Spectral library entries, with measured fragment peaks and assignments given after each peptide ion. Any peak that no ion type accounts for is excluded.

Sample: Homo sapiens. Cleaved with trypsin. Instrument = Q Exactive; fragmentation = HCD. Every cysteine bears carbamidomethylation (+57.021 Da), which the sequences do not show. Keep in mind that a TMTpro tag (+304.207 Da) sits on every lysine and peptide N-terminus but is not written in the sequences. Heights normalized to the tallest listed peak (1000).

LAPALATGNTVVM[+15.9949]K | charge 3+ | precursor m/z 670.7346
169.097 53 "int(AP)"
173.092 68 "int(AT)"
173.128 59 "int(TV-CO)"
198.087 81 "int(NT-H2O)"
201.123 57 "int(TV)"
216.098 84 "int(NT)"
255.108 91 "int(TGN-H2O)"
273.119 112 "int(TGN)"
305.213 260 "whole tag"
390.303 149 "a(1)"
418.298 554 "b(1)"
451.319 690 "y(1)"
489.335 658 "b(2)"
534.358 349 "y(2)-CH4SO"
598.354 213 "y(2)"
629.431 92 "a(4)"
633.425 421 "y(3)-CH4SO"
657.424 1000 "b(4)"
697.423 234 "y(3)"
742.514 76 "a(5)"
770.509 363 "b(5)"
841.545 236 "b(6)"
942.594 53 "b(7)"
Chance of being right: 99%

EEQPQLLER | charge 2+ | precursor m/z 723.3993
101.071 78 "immonium Q"
102.055 189 "immonium E"
112.087 122 "immonium R-NH3"
158.092 128 "y(1)-NH3"
175.119 1000 "y(1)"
287.135 100 "y(2)-NH3"
304.161 117 "y(2)"
305.214 171 "whole tag"
339.203 467 "int(PQL)"
400.218 73 "y(3)-NH3"
406.261 80 "a(1)"
417.246 122 "y(3)"
434.257 322 "b(1)"
452.287 164 "int(PQLL)"
513.304 81 "y(4)-NH3"
530.331 159 "y(4)"
563.298 313 "b(2)"
581.328 115 "int(PQLLE)"
663.363 138 "a(3)"
691.358 933 "b(3)"
738.414 293 "y(6)-NH3"
755.441 498 "y(6)"
866.474 125 "y(7)-NH3"
883.500 460 "y(7)"
916.471 253 "b(5)"
1012.542 448 "y(8)"
1029.553 91 "b(6)"
Chance of being right: 99%

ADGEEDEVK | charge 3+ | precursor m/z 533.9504
102.055 425 "immonium E"
305.214 604 "whole tag"
348.257 46 "a(1)"
376.252 137 "b(1)"
451.320 1000 "y(1)"
491.278 154 "b(2)"
548.299 129 "b(3)"
550.388 130 "y(2)"
649.347 62 "a(4)"
677.339 167 "b(4)"
806.384 46 "b(5)"
921.412 117 "b(6)"
Chance of being right: 99%